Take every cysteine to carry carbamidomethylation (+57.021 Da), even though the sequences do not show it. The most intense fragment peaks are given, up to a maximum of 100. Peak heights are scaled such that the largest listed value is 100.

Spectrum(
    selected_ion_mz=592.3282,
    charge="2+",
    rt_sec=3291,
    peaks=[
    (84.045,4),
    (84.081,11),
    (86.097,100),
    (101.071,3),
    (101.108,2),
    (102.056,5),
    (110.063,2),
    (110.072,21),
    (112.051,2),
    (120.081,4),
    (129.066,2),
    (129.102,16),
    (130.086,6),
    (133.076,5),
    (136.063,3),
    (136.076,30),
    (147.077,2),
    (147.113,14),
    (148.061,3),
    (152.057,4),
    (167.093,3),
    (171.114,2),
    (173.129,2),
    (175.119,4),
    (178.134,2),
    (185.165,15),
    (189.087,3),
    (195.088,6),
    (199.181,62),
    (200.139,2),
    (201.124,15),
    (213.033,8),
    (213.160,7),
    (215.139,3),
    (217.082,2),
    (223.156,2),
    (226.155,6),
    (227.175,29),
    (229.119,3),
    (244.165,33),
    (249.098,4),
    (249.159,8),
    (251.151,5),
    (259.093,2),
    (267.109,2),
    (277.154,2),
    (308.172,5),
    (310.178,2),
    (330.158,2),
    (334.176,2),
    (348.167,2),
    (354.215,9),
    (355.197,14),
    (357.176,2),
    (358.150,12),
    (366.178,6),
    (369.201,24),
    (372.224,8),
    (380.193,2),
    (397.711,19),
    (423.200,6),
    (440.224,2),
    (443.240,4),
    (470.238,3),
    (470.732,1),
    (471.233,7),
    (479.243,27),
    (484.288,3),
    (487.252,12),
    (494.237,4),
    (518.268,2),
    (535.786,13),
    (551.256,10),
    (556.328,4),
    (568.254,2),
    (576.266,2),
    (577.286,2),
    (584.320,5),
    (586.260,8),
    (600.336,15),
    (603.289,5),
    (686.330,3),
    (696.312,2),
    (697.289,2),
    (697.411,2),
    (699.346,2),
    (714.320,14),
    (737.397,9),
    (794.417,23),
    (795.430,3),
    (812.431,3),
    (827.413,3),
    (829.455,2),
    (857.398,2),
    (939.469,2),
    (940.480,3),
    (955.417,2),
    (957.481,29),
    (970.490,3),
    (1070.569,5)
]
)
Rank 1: ILYGHLDQPK (high, 99%)
PTMs: none; Calculated monoisotopic mass: 1182.6397 Da; Explained intensity: 79%; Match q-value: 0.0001; Species: Caenorhabditis elegans
Peak identities: 84.045 -> immonium Q-NH3; 84.081 -> immonium K-NH3; 86.097 -> immonium L/I; 101.071 -> immonium Q; 101.108 -> immonium K; 110.072 -> immonium H; 129.102 -> y(1)-H2O+; 130.086 -> y(1)-NH3+; 136.076 -> immonium Y; 147.113 -> y(1)+; 167.093 -> int(GH-CO); 195.088 -> int(GH); 199.181 -> a(2)+; 201.124 -> int(LD-CO); 223.156 -> int(HL-CO); 226.155 -> y(2)-H2O+; 227.175 -> b(2)+; 229.119 -> int(LD); 244.165 -> y(2)+; 249.159 -> int(LY-CO); 251.151 -> int(HL); 277.154 -> int(LY); 308.172 -> int(GHL); 334.176 -> int(LYG); 354.215 -> y(3)-H2O+; 355.197 -> y(3)-NH3+; 357.176 -> int(LDQ); 358.150 -> int(YGH); 366.178 -> int(HLD); 369.201 -> y(6)++; 372.224 -> y(3)+; 397.711 -> y(7)++; 423.200 -> int(GHLD); 470.238 -> y(8)-H2O++; 470.732 -> y(8)-NH3++; 471.233 -> int(LYGH); 479.243 -> y(8)++; 487.252 -> y(4)+; 494.237 -> int(HLDQ); 535.786 -> y(9)++; 556.328 -> a(5)+; 584.320 -> b(5)+; 600.336 -> y(5)+; 737.397 -> y(6)+; 794.417 -> y(7)+; 812.431 -> b(7)+; 939.469 -> y(8)-H2O+; 940.480 -> b(8)+; 957.481 -> y(8)+; 1070.569 -> y(9)+

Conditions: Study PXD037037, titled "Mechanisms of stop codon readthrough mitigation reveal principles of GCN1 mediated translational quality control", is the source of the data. Species in the dataset: Caenorhabditis elegans and Homo sapiens. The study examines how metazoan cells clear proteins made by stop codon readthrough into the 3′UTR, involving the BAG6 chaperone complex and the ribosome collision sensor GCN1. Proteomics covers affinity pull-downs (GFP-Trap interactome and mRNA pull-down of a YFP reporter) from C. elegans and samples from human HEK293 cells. The proteins underwent trypsin digestion. Tandem mass spectra were obtained on Q Exactive HF by means of HCD fragmentation.